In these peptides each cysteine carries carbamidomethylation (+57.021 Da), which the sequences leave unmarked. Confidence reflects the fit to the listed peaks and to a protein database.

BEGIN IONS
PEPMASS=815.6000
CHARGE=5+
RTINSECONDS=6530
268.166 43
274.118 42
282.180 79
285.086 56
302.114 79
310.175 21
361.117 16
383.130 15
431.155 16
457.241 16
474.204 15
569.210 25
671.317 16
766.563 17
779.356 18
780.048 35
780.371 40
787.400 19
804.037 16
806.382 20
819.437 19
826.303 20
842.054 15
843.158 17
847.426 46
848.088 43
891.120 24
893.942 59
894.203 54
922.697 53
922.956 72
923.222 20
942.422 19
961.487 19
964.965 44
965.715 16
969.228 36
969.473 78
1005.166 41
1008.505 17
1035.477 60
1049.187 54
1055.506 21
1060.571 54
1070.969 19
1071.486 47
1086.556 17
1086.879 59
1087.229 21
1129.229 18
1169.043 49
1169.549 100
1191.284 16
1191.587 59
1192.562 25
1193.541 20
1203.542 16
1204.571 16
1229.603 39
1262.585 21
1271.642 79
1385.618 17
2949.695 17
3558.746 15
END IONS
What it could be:
1. TVWDWELMNDIKPIWQRPSKEVEEDEYKAFYK isolated at M+1 - speculative, 30%
2. TVWDWELMN(+0.98)DIKPIWQRPSKEVEEDEYKAFYK - speculative, 25%
Precursor neutral mass: 4072.964 Da (M+1 peak)
Fragment annotation for the leading candidate: y(2) = 310.175 | y(3) = 457.241 | b(13)-17^2+ = 806.382 | y(6) = 819.437 | y(20)^3+ = 848.088 | y(27)^3+ = 1129.229 | y(9) = 1192.562 | y(29)^3+ = 1229.603 | y(20)^2+ = 1271.642 | b(11)-18 = 1385.618

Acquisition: Sample species: Homo sapiens. Sample details: material: cultured cells; fraction: HILIC fraction 13. Proteolysis: trypsin. The fragmentation method was HCD.